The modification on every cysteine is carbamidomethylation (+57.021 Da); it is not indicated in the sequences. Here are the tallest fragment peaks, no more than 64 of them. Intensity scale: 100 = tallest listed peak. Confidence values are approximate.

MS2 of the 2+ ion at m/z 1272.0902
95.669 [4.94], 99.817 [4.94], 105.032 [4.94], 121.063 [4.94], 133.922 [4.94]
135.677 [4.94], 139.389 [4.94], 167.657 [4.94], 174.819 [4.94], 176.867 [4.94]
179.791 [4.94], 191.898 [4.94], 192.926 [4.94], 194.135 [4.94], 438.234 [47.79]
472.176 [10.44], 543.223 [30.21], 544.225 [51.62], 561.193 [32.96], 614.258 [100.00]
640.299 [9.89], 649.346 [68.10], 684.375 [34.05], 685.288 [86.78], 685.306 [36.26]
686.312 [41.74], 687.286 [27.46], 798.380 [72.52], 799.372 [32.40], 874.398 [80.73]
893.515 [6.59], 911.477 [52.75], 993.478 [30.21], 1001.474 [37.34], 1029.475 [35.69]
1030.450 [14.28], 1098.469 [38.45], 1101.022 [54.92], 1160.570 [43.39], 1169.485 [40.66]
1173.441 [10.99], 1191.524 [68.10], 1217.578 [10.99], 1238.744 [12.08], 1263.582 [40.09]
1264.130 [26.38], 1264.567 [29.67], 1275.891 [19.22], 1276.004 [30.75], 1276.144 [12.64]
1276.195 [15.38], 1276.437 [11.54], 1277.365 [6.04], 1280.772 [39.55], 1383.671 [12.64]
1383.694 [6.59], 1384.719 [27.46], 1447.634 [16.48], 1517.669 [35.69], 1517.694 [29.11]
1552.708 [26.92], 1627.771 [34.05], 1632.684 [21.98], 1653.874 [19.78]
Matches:
1. CSLQ(-17.03)AAAILDANDSHQTDTSSQVK	0.35
Ions assigned:
95.669 [4.94] "n/a", 99.817 [4.94] "n/a", 105.032 [4.94] "n/a", 121.063 [4.94] "n/a", 133.922 [4.94] "n/a"
135.677 [4.94] "n/a", 139.389 [4.94] "n/a", 167.657 [4.94] "n/a", 174.819 [4.94] "n/a", 176.867 [4.94] "n/a"
179.791 [4.94] "n/a", 191.898 [4.94] "n/a", 192.926 [4.94] "n/a", 194.135 [4.94] "n/a", 438.234 [47.79] "n/a"
472.176 [10.44] "n/a", 543.223 [30.21] "b5", 544.225 [51.62] "n/a", 561.193 [32.96] "n/a", 614.258 [100.00] "b6"
640.299 [9.89] "n/a", 649.346 [68.10] "y6", 684.375 [34.05] "n/a", 685.288 [86.78] "n/a", 685.306 [36.26] "b7"
686.312 [41.74] "n/a", 687.286 [27.46] "n/a", 798.380 [72.52] "b8", 799.372 [32.40] "n/a", 874.398 [80.73] "n/a"
893.515 [6.59] "n/a", 911.477 [52.75] "b9", 993.478 [30.21] "y9", 1001.474 [37.34] "n/a", 1029.475 [35.69] "n/a"
1030.450 [14.28] "n/a", 1098.469 [38.45] "n/a", 1101.022 [54.92] "n/a", 1160.570 [43.39] "n/a", 1169.485 [40.66] "n/a"
1173.441 [10.99] "n/a", 1191.524 [68.10] "n/a", 1217.578 [10.99] "y11", 1238.744 [12.08] "n/a", 1263.582 [40.09] "precursor-NH3++"
1264.130 [26.38] "n/a", 1264.567 [29.67] "n/a", 1275.891 [19.22] "n/a", 1276.004 [30.75] "n/a", 1276.144 [12.64] "n/a"
1276.195 [15.38] "n/a", 1276.437 [11.54] "n/a", 1277.365 [6.04] "n/a", 1280.772 [39.55] "n/a", 1383.671 [12.64] "n/a"
1383.694 [6.59] "n/a", 1384.719 [27.46] "n/a", 1447.634 [16.48] "n/a", 1517.669 [35.69] "n/a", 1517.694 [29.11] "y14"
1552.708 [26.92] "n/a", 1627.771 [34.05] "n/a", 1632.684 [21.98] "y15", 1653.874 [19.78] "n/a"

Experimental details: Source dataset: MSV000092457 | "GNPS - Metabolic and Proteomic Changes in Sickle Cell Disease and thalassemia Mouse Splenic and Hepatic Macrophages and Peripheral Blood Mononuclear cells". Derived from Mus musculus. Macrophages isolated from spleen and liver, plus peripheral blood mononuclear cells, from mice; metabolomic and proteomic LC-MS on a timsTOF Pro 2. Recorded for this sample: material: spleen macrophages; health: beta-thalassemia; genotype: Hbbth3/+ (heterozygous beta1/beta2 globin deletion). Proteins were proteolysed with trypsin. Tandem mass spectra were obtained on timsTOF Pro 2.